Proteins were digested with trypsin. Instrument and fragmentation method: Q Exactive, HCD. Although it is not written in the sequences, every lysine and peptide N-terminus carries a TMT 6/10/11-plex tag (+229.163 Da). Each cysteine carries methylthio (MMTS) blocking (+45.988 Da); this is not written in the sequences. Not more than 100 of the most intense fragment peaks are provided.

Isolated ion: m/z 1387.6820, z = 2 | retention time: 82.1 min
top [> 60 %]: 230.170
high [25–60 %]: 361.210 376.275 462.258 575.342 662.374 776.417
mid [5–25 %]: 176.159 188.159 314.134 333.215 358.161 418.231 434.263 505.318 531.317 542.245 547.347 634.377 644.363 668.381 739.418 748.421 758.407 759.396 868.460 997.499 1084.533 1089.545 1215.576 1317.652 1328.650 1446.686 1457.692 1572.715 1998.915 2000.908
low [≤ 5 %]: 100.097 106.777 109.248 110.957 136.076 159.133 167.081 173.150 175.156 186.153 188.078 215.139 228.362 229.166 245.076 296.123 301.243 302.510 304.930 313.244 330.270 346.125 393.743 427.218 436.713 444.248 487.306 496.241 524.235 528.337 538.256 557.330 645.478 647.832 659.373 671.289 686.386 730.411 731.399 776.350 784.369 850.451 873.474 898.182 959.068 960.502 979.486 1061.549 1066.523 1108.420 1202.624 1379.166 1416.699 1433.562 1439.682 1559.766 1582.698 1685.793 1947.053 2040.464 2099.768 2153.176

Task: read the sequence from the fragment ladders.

A precursor at m/z 1387.6820 with charge 2+ means a neutral mass of 2773.349 Da.

For the y series, read from the C-terminus and start from water plus a proton (19.018):
y1 376.275: +357.257 = K(+229.16)
y2 505.318: +129.043 = E
y3 668.381: +163.063 = Y
y4 739.418: +71.037 = A
y5 868.460: +129.042 = E
y6 997.499: +129.039 = E
y7 1084.533: +87.034 = S
y8 1215.576: +131.043 = M
y9 1328.650: +113.074 = L/I
y10 1457.692: +129.042 = E
y11 1572.715: +115.023 = D
The gap from the last y ion to the whole peptide (MH+) is 1201.64, which corresponds to an unread stretch

b series, read from the N-terminus, starting from a proton (1.007):
b1 361.210: +360.203 = M with the terminal +229.16
b2 462.258: +101.048 = T
b3 575.342: +113.084 = L/I
b4 662.374: +87.032 = S
b5 776.417: +114.043 = N
b6 873.474: +97.057 = P
b7 960.502: +87.028 = S
b8 1089.545: +129.043 = E
b9 1202.624: +113.079 = L/I
b10 1317.652: +115.028 = D
b11 1446.686: +129.034 = E

It matches MTLSNPSELDELMSEEAYEK, which is 2773.344 Da by calculation. These steps cannot tell L from I.

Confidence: 0.99
Peaks accounted for:
376.28  y1
505.32  y2
668.38  y3
739.42  y4
868.46  y5
997.50  y6
1084.53  y7
1215.58  y8
1328.65  y9
1457.69  y10
1572.72  y11
361.21  b1
462.26  b2
575.34  b3
662.37  b4
776.42  b5
873.47  b6
960.50  b7
1089.55  b8
1202.62  b9
1317.65  b10
1446.69  b11
487.31  y2-H2O
850.45  y5-H2O
979.49  y6-H2O
1066.52  y7-H2O
1439.68  y10-H2O
444.25  b2-H2O
557.33  b3-H2O
644.36  b4-H2O
758.41  b5-H2O
759.40  b5-NH3
333.22  a1
434.26  a2
547.35  a3
634.38  a4
748.42  a5
1061.55  a8
1379.17  precursor-NH3^2
215.14  internal TL
245.08  internal DE
296.12  internal PSE-H2O
314.13  internal PSE
346.13  internal SEE
358.16  internal ELD
427.22  internal PSEL
542.25  internal PSELD
671.29  internal PSELDE
136.08  Y immonium
230.17  tag ion